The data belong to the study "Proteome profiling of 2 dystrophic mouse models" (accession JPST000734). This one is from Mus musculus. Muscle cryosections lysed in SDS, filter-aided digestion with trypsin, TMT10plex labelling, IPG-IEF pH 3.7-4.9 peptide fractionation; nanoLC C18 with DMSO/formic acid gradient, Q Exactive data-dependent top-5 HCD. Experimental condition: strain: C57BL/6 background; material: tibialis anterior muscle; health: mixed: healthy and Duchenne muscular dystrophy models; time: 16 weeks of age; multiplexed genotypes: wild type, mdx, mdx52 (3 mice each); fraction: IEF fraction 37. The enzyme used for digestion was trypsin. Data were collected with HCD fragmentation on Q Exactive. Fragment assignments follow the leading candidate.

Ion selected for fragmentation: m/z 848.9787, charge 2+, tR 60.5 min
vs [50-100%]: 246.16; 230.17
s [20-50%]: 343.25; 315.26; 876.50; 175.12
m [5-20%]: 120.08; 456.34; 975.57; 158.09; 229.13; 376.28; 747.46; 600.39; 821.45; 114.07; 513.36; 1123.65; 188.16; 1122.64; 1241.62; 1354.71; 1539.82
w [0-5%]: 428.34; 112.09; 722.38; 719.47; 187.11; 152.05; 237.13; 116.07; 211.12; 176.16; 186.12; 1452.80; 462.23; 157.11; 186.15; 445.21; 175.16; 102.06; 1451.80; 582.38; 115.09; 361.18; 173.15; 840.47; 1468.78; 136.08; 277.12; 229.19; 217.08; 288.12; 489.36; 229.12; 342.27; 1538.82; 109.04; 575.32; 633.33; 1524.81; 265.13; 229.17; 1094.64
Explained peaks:
175.12: y1
246.16: y2
361.18: y3
462.23: y4
575.32: y5
722.38: y6
821.45: y7
1241.62: y11
1354.71: y12
343.25: b1
456.34: b2
513.36: b3
600.39: b4
747.46: b5
876.50: b6
975.57: b7
1122.64: b8
1451.80: b11
157.11: y1-H2O
158.09: y1-NH3
229.13: y2-NH3
445.21: y4-NH3
582.38: b4-H2O
315.26: a1
428.34: a2
719.47: a5
1094.64: a8
840.47: precursor-NH3++
217.08: internal TD
229.12: internal EV
277.12: internal FE
288.12: internal TDA
102.06: immonium E
112.09: immonium R-NH3
120.08: immonium F
230.17: tag ion
1452.80: b11 M+1
Proposed sequence: (+229.16)-LLGSFEVFITDAR, probability 99%
Calculated mass: 1695.9399 Da
Bonds covered: 12 of 12
Source protein: Ribosomal L1 domain-containing protein 1 (Rsl1d1, Q8BVY0)
Location: 147-159
Taxon: Mus musculus
Measured neutral mass: 1695.943 Da